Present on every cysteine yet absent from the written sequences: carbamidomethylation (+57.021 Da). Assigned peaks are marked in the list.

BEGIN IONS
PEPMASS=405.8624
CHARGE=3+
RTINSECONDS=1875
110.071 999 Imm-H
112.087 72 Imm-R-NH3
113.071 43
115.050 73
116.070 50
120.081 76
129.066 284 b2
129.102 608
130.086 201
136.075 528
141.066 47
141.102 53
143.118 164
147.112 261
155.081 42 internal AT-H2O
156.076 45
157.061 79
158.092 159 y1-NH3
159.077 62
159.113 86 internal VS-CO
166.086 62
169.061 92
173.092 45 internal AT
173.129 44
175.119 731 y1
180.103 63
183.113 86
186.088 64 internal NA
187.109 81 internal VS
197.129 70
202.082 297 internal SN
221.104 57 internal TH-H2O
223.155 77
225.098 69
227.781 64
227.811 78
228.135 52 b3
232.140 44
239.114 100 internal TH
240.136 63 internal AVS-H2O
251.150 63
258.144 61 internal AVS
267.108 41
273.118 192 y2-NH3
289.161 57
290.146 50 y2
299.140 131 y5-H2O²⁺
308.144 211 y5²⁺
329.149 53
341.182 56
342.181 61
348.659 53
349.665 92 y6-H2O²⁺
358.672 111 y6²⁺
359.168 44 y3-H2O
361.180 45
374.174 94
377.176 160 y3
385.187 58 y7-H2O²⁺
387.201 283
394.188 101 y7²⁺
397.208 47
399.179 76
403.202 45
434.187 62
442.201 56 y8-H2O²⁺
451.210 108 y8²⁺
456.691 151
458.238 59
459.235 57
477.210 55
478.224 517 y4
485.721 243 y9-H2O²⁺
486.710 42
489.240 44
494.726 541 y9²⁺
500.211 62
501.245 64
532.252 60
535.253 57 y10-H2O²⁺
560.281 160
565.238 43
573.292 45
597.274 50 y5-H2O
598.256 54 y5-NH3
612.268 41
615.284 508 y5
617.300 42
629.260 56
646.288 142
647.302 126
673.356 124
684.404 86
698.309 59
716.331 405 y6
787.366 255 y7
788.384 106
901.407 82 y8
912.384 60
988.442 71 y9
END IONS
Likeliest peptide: GAVSNATHTSDR 99%
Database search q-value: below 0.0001 | Protein: Breast cancer anti-estrogen resistance protein 1 (Bcar1, Q61140) | Residues: 528-539 | Protein's organism: Mus musculus | Order not shown by the fragments: G1-A2

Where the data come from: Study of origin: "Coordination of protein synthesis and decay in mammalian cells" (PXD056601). Source species: Mus musculus. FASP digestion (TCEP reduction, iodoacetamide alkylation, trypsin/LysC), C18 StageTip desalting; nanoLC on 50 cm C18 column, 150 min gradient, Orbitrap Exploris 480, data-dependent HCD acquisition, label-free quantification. Digestion enzyme: trypsin. MS/MS on Orbitrap Exploris 480, fragmentation by HCD.